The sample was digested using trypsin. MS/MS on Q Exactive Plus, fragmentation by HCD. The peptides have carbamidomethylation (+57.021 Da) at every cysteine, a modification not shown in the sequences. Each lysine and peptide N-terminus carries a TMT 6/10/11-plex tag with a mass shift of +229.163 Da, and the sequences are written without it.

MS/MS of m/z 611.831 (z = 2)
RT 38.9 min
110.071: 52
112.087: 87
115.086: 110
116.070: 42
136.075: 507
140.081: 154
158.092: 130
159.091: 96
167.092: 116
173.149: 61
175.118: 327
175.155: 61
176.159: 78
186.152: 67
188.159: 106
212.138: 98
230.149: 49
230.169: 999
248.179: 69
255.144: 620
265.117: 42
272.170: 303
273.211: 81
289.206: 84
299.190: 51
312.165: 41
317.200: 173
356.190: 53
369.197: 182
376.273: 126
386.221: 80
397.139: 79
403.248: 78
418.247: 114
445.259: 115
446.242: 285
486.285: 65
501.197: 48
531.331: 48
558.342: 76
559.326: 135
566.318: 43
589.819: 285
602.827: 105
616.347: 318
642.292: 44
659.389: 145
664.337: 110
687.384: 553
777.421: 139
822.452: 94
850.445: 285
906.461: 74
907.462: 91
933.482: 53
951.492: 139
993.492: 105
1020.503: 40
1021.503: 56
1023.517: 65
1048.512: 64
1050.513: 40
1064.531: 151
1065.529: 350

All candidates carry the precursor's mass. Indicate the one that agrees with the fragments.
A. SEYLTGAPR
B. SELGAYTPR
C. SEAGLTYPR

Pick B, SELGAYTPR. Matched b and y ions per candidate: 7 for A, 12 for B and 8 for C.

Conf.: 99%
Fragment annotation: 112.087 [immonium R-NH3], 136.075 [immonium Y], 158.092 [y1-NH3], 175.118 [y1], 230.169 [whole tag], 255.144 [y2-NH3], 265.117 [int. YT], 272.170 [y2], 289.206 [a1], 317.200 [b1], 356.190 [y3-NH3], 418.247 [a2], 446.242 [b2], 531.331 [a3], 559.326 [b3], 602.827 [precursor-H2O(2+)], 616.347 [b4], 659.389 [a5], 664.337 [y6], 687.384 [b5], 777.421 [y7], 822.452 [a6], 850.445 [b6], 906.461 [y8], 933.482 [b7-H2O], 951.492 [b7]